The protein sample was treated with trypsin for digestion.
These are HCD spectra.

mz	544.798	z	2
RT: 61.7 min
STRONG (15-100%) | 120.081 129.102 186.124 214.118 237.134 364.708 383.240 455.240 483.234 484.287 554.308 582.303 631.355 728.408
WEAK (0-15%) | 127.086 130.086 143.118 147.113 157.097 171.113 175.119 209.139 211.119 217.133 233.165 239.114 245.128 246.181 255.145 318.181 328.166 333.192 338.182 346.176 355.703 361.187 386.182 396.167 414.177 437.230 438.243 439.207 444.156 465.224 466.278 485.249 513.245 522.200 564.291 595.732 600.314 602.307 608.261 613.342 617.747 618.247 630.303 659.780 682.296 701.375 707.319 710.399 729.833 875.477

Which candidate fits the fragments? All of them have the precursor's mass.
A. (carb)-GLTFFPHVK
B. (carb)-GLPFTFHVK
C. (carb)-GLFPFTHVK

C, peptide (carb)-GLFPFTHVK. The b and y ions that match come to 6 for A, 7 for B and 11 for C.

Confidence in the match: 0.99
Ion assignments: Imm-F = 120.081, y1-H2O = 129.102, y1-NH3 = 130.086, y1 = 147.113, a2 = 186.124, internal HV-CO = 209.139, internal TH-CO = 211.119, b2 = 214.118, internal FP-CO = 217.133, internal HV = 237.134, internal TH = 239.114, internal FP = 245.128, y2 = 246.181, internal PFT-H2O = 328.166, a3 = 333.192, internal THV = 338.182, internal PFT = 346.176, y6-H2O++ = 355.703, b3 = 361.187, y6++ = 364.708, y3 = 383.240, internal FTH = 386.182, y7++ = 438.243, y4-H2O = 466.278, internal PFTH = 483.234, y4 = 484.287, internal FTHV = 485.249, internal PFTHV = 582.303, y5-H2O = 613.342, y5 = 631.355, y6-H2O = 710.399, y6 = 728.408, y7 = 875.477